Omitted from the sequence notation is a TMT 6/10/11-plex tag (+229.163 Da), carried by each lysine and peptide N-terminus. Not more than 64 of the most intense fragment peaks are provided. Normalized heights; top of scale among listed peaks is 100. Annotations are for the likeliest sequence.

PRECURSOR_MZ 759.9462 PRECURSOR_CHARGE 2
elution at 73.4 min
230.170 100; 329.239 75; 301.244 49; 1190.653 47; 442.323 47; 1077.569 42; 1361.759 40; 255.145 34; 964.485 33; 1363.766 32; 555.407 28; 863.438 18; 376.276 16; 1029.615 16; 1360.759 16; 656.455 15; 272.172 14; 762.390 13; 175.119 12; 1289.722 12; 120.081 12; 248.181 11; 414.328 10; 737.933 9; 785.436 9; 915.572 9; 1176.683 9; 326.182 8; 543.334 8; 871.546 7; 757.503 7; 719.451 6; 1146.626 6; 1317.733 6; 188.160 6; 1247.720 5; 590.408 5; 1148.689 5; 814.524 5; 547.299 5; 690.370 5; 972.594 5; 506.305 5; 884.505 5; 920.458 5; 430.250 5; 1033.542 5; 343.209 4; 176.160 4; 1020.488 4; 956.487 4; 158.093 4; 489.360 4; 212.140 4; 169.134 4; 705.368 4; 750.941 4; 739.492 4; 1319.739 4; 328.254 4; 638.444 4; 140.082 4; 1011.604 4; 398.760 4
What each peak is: 175.12 [y1], 272.17 [y2], 343.21 [y3], 547.30 [y5], 705.37 [y7], 762.39 [y8], 863.44 [y9], 964.49 [y10], 1077.57 [y11], 1190.65 [y12], 329.24 [b1], 442.32 [b2], 555.41 [b3], 656.46 [b4], 757.50 [b5], 814.52 [b6], 871.55 [b7], 972.59 [b8], 1029.62 [b9], 1176.68 [b10], 1247.72 [b11], 158.09 [y1-NH3], 255.15 [y2-NH3], 326.18 [y3-NH3], 638.44 [b4-H2O], 739.49 [b5-H2O], 1011.60 [b9-H2O], 301.24 [a1], 414.33 [a2], 1148.69 [a10], 750.94 [precursor-H2O²⁺], 120.08 [imm F], 230.17 [tag ion]
Top candidate: VILTTGGTGFAPR 99%
Theoretical neutral mass: 1517.8769 Da
Protein match: Molybdenum cofactor synthesis protein cinnamon (cin, P39205)
Location: 68-80
Organism: Drosophila melanogaster
Order not fixed by the main ion series: none

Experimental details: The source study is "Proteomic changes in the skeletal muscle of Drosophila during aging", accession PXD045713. Origin (species): Drosophila melanogaster. Experimental condition: run type: fraction series; strain: w1118; material: thorax (skeletal muscle), male; mixed conditions: age 1 week and 8 weeks; fraction: 14. Digestion enzyme: trypsin. Instrument = Orbitrap Fusion; fragmentation = HCD.